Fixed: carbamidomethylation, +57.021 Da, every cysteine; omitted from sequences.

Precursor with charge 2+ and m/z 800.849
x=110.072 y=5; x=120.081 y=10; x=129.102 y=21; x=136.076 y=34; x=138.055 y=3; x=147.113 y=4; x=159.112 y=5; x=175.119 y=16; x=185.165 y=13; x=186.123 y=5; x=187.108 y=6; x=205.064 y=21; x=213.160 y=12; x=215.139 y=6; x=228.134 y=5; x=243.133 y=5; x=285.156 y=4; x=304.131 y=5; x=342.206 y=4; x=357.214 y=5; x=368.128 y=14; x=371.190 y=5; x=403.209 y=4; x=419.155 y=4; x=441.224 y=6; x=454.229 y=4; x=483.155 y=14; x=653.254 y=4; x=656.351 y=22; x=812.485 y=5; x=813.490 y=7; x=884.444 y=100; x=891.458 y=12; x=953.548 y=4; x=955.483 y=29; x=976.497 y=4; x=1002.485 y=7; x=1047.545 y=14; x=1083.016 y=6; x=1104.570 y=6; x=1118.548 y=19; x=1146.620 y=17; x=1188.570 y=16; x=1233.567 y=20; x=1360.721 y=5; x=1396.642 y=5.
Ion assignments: y(7) 884.44; immonium Y 136.08; y(8) 955.48; y(5) 656.35; b(2) 205.06; y(10) 1233.57; y(9) 1118.55; y(1) 175.12; b(4) 483.16; b(3) 368.13; y(3)-NH3 441.22; b(3)-CH4SO 304.13; y(11) 1396.64; b(4)-CH4SO 419.16; b(6)-CH4SO 653.25
Top hit: M(ox)GYDYAPMPTPWR
Match confidence: 0.99
Modifications: oxidation on M1
Molecular formula: C73H101N17O20S2
Protein match: Polyphenol oxidase B, chloroplastic (Q08304)
Location: 424-436
Organism: Solanum lycopersicum
Neutral mass: 1599.683 Da
Residues the ladder does not order: M1-G2, P7-M8, P9-W12

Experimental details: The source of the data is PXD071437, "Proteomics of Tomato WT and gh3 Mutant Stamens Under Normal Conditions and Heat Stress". Species sampled: Solanum lycopersicum. The protease here was trypsin. The mass spectrometer used for acquisition was Q Exactive.